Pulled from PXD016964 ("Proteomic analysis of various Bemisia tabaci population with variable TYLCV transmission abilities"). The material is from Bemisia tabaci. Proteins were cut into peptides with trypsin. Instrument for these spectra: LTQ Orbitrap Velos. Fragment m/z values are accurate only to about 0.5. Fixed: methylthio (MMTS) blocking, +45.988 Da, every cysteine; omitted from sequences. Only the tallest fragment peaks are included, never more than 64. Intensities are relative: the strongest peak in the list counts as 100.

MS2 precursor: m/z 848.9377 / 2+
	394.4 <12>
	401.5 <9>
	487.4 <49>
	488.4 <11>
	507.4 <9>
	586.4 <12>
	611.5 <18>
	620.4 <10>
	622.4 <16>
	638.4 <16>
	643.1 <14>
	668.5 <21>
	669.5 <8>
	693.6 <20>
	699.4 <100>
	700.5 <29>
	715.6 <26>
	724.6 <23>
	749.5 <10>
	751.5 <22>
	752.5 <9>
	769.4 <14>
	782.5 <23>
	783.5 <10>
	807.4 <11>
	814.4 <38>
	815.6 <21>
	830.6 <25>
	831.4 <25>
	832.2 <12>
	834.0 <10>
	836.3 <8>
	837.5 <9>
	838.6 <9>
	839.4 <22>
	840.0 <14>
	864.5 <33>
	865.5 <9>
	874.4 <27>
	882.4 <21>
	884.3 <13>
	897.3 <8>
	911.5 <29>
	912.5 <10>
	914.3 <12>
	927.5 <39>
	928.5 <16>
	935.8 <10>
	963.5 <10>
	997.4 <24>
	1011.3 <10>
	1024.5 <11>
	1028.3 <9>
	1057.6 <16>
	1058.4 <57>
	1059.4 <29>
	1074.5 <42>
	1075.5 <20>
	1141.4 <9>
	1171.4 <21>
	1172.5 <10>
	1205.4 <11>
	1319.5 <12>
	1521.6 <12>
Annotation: 487.4 = y4, 699.4 = y6 +PD, 814.4 = y7 +D, 927.5 = y8 +I, 1058.4 = y9 +M, 1171.4 = y10 +L, 586.4 = y10^2, 643.1 = y11^2 +L, 693.6 = y12^2 +T, 638.4 = b5, 769.4 = b6 +M, 882.4 = b7 +I, 997.4 = b8 +D, 1521.6 = b13, 864.5 = b7-H2O, 1319.5 = b11-H2O, 839.4 = precursor-H2O^2, 488.4 = y4 M+1, 700.5 = y6 M+1, 815.6 = y7 M+1, 865.5 = b7-H2O M+1, 928.5 = y8 M+1, 1059.4 = y9 M+1, 1172.5 = y10 M+1
Possible identities: {"FYTLLMIDPDKPSR with an M+1 precursor": "90%"}
Molecular formula: C78H122N18O22S; Calculated mass: 1694.8702 Da; Taxon: Bemisia tabaci; Neutral mass: 1695.861 Da (M+1 peak)